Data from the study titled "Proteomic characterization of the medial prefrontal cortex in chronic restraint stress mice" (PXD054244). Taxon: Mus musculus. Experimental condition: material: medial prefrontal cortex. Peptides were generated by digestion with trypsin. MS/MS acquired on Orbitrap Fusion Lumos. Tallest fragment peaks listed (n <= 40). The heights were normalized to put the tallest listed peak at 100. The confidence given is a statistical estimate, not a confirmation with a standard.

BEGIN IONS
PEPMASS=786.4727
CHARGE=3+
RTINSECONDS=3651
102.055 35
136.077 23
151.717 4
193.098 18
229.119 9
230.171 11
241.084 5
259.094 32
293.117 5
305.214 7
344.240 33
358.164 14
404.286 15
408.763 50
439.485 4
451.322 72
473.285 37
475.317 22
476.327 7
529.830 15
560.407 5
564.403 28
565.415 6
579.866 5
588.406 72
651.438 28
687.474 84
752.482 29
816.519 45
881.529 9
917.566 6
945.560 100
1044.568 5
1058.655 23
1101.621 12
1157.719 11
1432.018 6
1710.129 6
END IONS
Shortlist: {"(tmtpro)-VAIVEELVVGYETSLK(tmtpro)": 0.99}
Chemical formula: C96[13C]14H183N19[15N]4O32; Explained intensity: 76%; Bond coverage: 14 of 15; Protein: N-alpha-acetyltransferase 15, NatA auxiliary subunit (Naa15, Q80UM3); Position in protein: 339-354; Observed mass: 2356.396 Da
Fragment matches: 102.055: immonium E, 136.077: immonium Y, 229.119: VE internal, 241.084: EE-H2O internal, 259.094: EE internal, 305.214: cleaved tag, 358.164: VEE internal, 404.286: b1, 451.322: y1, 475.317: b2, 560.407: a3, 564.403: y2, 588.406: b3, 651.438: y3, 687.474: b4, 752.482: y4, 816.519: b5, 881.529: y5, 917.566: a6, 945.560: b6, 1058.655: b7, 1101.621: y7, 1157.719: b8